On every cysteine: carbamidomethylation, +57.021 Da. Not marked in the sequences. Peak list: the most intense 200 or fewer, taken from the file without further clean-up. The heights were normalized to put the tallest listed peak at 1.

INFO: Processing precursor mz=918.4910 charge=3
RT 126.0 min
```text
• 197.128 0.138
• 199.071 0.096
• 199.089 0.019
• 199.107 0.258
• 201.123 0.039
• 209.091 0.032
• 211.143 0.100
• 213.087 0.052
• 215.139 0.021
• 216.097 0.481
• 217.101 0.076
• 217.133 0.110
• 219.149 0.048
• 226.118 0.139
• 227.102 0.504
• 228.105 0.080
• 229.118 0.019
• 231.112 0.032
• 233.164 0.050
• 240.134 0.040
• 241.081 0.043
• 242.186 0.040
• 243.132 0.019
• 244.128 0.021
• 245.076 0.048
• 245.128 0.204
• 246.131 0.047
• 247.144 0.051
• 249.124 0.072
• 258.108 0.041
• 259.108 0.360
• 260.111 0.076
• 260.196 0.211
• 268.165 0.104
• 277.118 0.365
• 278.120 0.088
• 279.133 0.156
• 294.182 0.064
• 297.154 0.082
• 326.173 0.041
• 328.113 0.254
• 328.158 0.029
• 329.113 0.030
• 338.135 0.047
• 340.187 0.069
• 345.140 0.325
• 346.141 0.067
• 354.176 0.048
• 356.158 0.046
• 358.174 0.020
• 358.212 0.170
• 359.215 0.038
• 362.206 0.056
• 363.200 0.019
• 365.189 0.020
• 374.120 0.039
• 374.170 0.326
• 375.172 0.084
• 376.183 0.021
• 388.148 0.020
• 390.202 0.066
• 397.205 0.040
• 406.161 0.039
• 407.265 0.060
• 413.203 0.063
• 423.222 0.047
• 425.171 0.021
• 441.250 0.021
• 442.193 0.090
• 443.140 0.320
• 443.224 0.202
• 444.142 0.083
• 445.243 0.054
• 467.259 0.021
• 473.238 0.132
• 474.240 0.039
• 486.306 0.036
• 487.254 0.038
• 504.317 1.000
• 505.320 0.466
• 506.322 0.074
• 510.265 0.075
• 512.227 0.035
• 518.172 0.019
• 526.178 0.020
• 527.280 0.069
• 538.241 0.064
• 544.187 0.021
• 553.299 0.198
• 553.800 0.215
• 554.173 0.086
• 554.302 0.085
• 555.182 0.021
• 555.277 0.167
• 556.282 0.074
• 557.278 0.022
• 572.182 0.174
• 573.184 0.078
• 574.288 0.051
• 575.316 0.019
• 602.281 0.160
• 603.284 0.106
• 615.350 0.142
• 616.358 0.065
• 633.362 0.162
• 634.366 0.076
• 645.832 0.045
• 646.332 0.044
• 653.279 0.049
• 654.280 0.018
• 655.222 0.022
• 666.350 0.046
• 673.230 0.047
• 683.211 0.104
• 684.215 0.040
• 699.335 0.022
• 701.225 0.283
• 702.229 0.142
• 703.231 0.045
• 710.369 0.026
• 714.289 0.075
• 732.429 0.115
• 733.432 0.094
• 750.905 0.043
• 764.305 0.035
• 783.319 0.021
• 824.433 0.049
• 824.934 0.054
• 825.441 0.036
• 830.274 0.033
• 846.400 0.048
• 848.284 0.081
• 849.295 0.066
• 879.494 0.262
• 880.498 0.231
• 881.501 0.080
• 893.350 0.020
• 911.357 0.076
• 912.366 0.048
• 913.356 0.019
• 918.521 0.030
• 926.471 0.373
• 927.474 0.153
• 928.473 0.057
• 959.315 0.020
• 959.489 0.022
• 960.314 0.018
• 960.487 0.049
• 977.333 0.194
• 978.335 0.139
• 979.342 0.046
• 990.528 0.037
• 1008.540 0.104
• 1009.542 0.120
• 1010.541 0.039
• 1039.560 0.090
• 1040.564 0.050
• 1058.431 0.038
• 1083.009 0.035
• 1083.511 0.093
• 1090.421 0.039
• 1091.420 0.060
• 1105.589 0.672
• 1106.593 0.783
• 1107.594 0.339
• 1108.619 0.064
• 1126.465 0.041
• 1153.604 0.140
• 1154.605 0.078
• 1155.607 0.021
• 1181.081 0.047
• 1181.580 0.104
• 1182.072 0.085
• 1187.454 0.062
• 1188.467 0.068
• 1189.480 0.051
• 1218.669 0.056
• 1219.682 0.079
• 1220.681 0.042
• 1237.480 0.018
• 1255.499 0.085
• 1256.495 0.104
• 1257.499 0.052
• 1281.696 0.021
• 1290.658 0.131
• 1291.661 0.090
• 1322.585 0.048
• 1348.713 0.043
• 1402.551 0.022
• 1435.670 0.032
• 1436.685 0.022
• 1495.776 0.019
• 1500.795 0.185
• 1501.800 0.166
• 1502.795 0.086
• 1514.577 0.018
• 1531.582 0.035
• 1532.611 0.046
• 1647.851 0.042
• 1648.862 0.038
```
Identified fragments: -
What it could be: no reliable match
Precursor neutral mass: 2752.451 Da

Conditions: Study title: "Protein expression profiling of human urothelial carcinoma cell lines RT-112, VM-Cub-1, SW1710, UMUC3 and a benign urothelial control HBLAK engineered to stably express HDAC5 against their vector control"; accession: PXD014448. Sampled organism(s): Homo sapiens. Experimental condition: strain: VM-CUB-1; material: cultured cells; genotype: empty vector control; health: urothelial carcinoma; medium: DMEM GlutaMAX with 10% fetal calf serum. The proteins were cleaved with trypsin. Spectra were acquired by HCD fragmentation; the instrument was Q Exactive.